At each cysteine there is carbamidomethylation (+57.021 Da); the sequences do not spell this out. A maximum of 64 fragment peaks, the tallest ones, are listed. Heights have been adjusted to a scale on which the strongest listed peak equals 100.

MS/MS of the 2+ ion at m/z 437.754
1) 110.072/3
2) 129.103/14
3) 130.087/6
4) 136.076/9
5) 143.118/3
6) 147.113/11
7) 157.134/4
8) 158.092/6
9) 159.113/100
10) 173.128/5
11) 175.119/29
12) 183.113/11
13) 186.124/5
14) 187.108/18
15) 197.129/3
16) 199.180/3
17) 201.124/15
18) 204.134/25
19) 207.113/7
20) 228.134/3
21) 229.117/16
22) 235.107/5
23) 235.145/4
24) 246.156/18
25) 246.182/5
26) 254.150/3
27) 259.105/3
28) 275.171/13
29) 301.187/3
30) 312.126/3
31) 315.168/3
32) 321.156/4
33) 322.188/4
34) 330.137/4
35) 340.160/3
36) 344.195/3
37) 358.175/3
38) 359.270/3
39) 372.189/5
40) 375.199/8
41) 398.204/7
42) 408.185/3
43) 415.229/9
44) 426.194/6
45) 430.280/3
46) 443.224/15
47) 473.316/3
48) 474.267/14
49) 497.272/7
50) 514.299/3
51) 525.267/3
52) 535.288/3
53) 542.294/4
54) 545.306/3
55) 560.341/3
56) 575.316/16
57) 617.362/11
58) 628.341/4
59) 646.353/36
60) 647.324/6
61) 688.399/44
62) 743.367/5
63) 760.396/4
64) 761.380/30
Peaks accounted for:
* 147.11 = y1+
* 246.18 = y2+
* 359.27 = y3+
* 560.34 = y5+
* 617.36 = y6+
* 688.40 = y7+
* 187.11 = b2+
* 315.17 = b4+
* 129.10 = y1-H2O+
* 130.09 = y1-NH3+
* 159.11 = a2+
* 228.13 = int. VAG
* 259.11 = int. GSN
* 372.19 = int. GSNL
Peptide: SVAGSNLVK
Confidence in the match: very high, 99%
Mods: none
Molecular formula: C37H67N11O13
Calculated mass: 873.4920 Da
Observed mass: 873.493 Da

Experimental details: The sample analysed here came from Moorella thermoacetica ATCC 39073. Sample conditions: strain: ATCC 39073. Proteins were digested with trypsin. Precursors were fragmented using HCD; instrument: Orbitrap Fusion Lumos.